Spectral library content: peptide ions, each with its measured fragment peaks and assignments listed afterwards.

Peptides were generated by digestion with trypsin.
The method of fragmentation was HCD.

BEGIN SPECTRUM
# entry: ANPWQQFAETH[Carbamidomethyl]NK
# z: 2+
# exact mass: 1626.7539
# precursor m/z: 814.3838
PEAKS
1) 722.345=100 y11^2 13C
2) 721.844=87 y11^2
3) 799.502=58
4) 284.139=42 int(PW)
5) 822.444=42
6) 256.144=40 int(PW-CO)
7) 821.943=31
8) 412.198=27 int(PWQ)
9) 186.087=27 b2
10) 167.093=26
11) 903.429=23 y7
12) 1159.549=23 y9
13) 455.235=22 y3
14) 756.364=22 y6
15) 1031.488=20 y8
16) 556.281=19 y4
17) 1142.518=18 y9-NH3
18) 1014.465=17 y8-NH3
19) 713.335=16 y11-NH3^2
20) 125.071=15
21) 159.092=14 immonium W
22) 129.102=12 y1-H2O
23) 806.370=11 precursor-NH3^2 13C
24) 261.156=10 y2
25) 296.135=10 int(TH[Carbamidomethyl])
26) 805.866=10 precursor-NH3^2
27) 685.324=10 y5
28) 540.260=9 int(PWQQ)
29) 715.890=9
30) 283.141=8 b3
31) 1443.678=8
32) 992.481=7
33) 327.143=7
34) 1346.635=7
35) 1345.618=7 y10
36) 120.081=7 immonium F
37) 1013.473=6 y8-H2O
38) 141.066=6
39) 309.130=6 int(H[Carbamidomethyl]N)
40) 169.060=6 b2-NH3
END SPECTRUM
Probability correct: 90%

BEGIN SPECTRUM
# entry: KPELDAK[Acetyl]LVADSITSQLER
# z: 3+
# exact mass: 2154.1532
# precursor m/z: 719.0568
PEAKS
1) 733.384=100 y6
2) 937.535=60 b8
3) 824.451=48 b7
4) 927.947=47
5) 1119.562=42 y10
6) 1048.529=39 y9
7) 671.373=38
8) 870.433=35
9) 632.337=35 y5
10) 933.500=30 y8
11) 201.123=22 int(SI)
12) 187.071=22 int(DA)
13) 788.905=21
14) 846.467=19 y7
15) 984.991=18
16) 229.118=16 int(LD)
17) 175.119=16 y1
18) 469.273=16 b8^2
19) 303.203=16
20) 1036.605=15 b9
21) 747.398=13
22) 732.384=12
23) 984.492=12
24) 159.076=12 int(DA-CO)
25) 681.356=12
26) 654.341=11 b6
27) 545.306=11 y4
28) 1074.604=11
29) 415.184=11
30) 919.438=11
31) 731.879=10
32) 518.806=10 b9^2
33) 1218.630=10 y11
34) 251.102=10
35) 836.492=9
36) 416.284=9
37) 1038.578=9
38) 412.729=9 b7^2
39) 284.162=9
40) 1101.555=8 y10-H2O
END SPECTRUM
Probability correct: 90%